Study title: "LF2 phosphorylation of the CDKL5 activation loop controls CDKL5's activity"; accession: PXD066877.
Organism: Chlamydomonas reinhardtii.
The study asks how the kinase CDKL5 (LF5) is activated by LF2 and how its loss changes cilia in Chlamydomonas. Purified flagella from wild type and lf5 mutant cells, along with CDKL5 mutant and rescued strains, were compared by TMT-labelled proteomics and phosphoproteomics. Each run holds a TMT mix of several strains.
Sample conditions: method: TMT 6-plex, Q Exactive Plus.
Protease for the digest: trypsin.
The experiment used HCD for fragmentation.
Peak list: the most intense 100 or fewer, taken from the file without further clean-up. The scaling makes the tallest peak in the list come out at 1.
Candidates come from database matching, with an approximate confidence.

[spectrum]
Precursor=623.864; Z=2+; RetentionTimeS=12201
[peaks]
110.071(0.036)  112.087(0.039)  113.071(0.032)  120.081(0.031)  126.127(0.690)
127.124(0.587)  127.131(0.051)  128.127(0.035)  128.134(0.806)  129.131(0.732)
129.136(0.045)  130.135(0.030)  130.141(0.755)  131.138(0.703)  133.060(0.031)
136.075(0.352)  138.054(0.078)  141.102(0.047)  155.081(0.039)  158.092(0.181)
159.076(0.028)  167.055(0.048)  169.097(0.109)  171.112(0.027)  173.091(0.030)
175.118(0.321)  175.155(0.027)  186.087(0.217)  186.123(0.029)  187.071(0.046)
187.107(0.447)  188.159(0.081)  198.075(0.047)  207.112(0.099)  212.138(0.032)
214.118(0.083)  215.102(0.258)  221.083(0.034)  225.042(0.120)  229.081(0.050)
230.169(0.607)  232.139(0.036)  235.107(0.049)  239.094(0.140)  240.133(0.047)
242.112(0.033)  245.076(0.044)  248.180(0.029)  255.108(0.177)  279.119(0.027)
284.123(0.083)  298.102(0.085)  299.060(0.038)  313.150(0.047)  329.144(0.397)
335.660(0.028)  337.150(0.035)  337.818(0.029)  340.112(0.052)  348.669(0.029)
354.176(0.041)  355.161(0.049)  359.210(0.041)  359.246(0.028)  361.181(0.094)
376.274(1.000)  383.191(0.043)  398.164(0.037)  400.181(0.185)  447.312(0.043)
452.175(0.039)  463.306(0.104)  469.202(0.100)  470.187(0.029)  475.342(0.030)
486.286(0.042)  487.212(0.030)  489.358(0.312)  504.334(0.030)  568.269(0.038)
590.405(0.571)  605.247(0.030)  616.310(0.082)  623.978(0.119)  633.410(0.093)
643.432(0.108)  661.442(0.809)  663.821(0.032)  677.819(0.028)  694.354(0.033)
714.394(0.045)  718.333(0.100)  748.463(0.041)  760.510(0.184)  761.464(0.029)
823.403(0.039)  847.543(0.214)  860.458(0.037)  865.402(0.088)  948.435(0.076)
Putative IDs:
#1 DVNASVATIK[+229.1629] [firm, 99%]
Modifications: a TMT 6/10/11-plex tag on K10; Formula: C51[13C]4H96N13[15N]O18; Monoisotopic mass: 1245.7132 Da; Share of listed intensity explained: 72%; Precursor neutral mass: 1245.713 Da; Residues the ladder does not order: D1-V2
Fragment annotation:
- reporter ion, 126.13
- reporter ion, 127.12
- reporter ion, 127.13
- reporter ion, 128.13
- reporter ion, 128.13
- reporter ion, 129.13
- reporter ion, 129.14
- reporter ion, 130.14
- reporter ion, 130.14
- reporter ion, 131.14
- internal-AT-H2O, 155.08
- internal-NA-CO, 158.09
- internal-AS, 159.08
- internal-VA, 171.11
- internal-AT, 173.09
- internal-NA, 186.09
- internal-VN-CO, 186.12
- a2, 187.11
- internal-VN, 214.12
- b2, 215.10
- intact tag, 230.17
- b3, 329.14
- y1-NH3, 359.25
- y1, 376.27
- b4, 400.18
- b5-H2O, 469.20
- b5-NH3, 470.19
- b5, 487.21
- y2, 489.36
- b6-H2O, 568.27
- y3, 590.41
- y4-H2O, 643.43
- y4, 661.44
- y5, 760.51
- y6, 847.54